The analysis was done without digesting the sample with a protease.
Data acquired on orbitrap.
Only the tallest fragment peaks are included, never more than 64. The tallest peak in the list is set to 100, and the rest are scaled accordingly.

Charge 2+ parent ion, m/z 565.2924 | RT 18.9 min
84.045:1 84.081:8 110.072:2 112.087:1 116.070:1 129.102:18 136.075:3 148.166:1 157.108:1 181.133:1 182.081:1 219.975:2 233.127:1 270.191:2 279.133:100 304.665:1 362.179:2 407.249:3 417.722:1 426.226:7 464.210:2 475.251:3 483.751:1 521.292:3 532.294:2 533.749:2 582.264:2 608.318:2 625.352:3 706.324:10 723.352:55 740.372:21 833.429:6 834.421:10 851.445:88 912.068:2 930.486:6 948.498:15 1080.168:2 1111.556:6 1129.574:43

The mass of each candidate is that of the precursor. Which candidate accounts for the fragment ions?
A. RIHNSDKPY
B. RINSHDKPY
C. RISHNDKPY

A
b and y ions that find a matching peak: 12 for A, 10 for B and 10 for C.

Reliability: 99%
Ions assigned: {"K-NH3 immonium": 84.081, "H immonium": 110.072, "R-NH3 immonium": 112.087, "Y immonium": 136.075, "y(1)": 182.081, "b(2)": 270.191, "y(2)": 279.133, "b(5)++": 304.665, "b(6)++": 362.179, "b(3)": 407.249, "b(7)++": 426.226, "b(4)": 521.292, "b(5)": 608.318, "b(6)-NH3": 706.324, "b(6)": 723.352, "b(7)-H2O": 833.429, "b(7)-NH3": 834.421, "b(7)": 851.445, "b(8)-H2O": 930.486, "b(8)": 948.498, "precursor": 1129.574}